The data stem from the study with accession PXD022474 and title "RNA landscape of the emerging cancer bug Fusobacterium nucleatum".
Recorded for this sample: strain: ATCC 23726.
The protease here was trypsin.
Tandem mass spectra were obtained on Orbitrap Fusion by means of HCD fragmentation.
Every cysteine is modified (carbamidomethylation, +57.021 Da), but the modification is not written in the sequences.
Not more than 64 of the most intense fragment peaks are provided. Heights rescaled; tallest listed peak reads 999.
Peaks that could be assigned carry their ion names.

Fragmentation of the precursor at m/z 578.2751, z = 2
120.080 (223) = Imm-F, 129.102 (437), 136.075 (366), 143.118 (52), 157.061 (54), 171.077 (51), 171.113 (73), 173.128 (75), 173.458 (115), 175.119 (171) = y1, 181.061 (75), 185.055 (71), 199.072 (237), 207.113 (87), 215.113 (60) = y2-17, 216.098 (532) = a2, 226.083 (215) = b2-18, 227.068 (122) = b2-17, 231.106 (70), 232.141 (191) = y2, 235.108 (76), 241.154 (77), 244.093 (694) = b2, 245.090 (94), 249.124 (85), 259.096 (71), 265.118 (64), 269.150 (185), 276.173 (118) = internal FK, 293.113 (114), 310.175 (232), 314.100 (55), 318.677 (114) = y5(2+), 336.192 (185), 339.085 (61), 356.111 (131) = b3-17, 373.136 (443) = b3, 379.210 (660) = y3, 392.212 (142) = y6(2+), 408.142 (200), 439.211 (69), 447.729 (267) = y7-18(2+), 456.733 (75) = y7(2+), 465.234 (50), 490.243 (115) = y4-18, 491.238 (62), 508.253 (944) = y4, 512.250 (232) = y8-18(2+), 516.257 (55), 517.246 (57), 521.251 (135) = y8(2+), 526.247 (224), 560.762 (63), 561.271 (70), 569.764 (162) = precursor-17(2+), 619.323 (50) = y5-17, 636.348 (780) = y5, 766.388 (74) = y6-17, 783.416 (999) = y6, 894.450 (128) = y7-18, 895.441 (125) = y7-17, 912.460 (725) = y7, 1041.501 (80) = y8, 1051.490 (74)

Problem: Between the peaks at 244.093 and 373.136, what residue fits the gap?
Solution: Measured gap 129.043 versus residue mass 129.043: a match to glutamate (E).

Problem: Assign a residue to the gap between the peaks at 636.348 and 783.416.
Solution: Observed 147.068, residue mass 147.068, matched to phenylalanine (F).

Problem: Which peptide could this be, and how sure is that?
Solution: NEEFKEFGR (secure, 99%)

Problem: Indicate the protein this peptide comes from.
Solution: Elongation factor Ts (tsf, Q8R600), residues 88 to 96.

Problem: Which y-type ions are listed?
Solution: y1, y2, y3, y4, y5, y6, y7 and y8.